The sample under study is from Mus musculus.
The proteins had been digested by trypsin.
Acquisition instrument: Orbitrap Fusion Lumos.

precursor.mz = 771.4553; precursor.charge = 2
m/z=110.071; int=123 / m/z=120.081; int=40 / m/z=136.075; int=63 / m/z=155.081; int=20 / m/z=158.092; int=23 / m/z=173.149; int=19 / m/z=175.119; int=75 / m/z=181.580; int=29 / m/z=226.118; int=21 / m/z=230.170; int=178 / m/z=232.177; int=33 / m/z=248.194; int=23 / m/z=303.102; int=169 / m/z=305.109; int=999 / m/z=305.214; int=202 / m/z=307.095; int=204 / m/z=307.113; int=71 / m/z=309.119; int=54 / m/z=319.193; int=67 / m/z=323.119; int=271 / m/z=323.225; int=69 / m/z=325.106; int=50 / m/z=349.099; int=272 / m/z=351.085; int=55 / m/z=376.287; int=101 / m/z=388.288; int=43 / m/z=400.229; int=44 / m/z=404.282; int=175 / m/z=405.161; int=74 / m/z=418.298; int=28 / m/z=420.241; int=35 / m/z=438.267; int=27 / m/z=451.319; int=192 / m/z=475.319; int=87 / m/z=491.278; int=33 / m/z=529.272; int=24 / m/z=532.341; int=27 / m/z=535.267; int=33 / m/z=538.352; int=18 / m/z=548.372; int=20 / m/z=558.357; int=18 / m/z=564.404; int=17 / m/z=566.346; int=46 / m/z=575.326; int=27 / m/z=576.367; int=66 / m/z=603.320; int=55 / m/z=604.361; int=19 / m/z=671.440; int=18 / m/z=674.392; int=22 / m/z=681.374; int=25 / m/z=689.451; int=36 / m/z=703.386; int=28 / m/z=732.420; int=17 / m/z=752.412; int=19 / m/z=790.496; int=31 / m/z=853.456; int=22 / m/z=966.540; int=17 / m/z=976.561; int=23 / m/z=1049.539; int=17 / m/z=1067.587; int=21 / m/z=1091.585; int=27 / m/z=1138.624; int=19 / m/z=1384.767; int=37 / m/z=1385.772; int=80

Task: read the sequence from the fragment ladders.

At charge 2+, a precursor m/z of 771.4553 gives a neutral mass of 1540.896 Da.

With water plus a proton (19.018) as the starting point, the y ladder from the C-terminus reads:
y1 451.319: +432.301 = K(+304.21)
y2 566.346: +115.027 = D
y3 681.374: +115.028 = D
y4 752.412: +71.038 = A
y5 853.456: +101.044 = T
y6 966.540: +113.084 = L/I
y7 1067.587: +101.047 = T
y8 1138.624: +71.037 = A
Difference between MH+ and the last y ion: 403.28 = V with the terminal +304.21

Beginning at a proton (1.007), read the b ions from the N-terminus:
b1 404.282: +403.275 = V with the terminal +304.21
b2 475.319: +71.037 = A
b3 576.367: +101.048 = T
b4 689.451: +113.084 = L/I
b5 790.496: +101.045 = T
b? 976.561: +186.065 = a gap that fits W, or A + D, or E + G (order open)
b? 1091.585: +115.024 = D
From the last b ion to the whole peptide (MH+, less water): 432.31 = K(+304.21)

This spectrum was matched to (+304.21)-VATLTADDK(+304.21), which has a computed mass of 1540.896 Da. The mass differences alone cannot distinguish L from I.

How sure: 0.99
Fragment matches: 305.214 -> intact tag, 451.319 -> y1, 404.282 -> b1, 376.287 -> a1, 475.319 -> b2, 576.367 -> b3, 566.346 -> y2, 689.451 -> b4, 790.496 -> b5, 1091.585 -> b8, 681.374 -> y3, 976.561 -> b7, 853.456 -> y5, 1067.587 -> y7, 548.372 -> a3, 752.412 -> y4, 1138.624 -> y8, 558.357 -> b3-H2O, 671.440 -> b4-H2O, 966.540 -> y6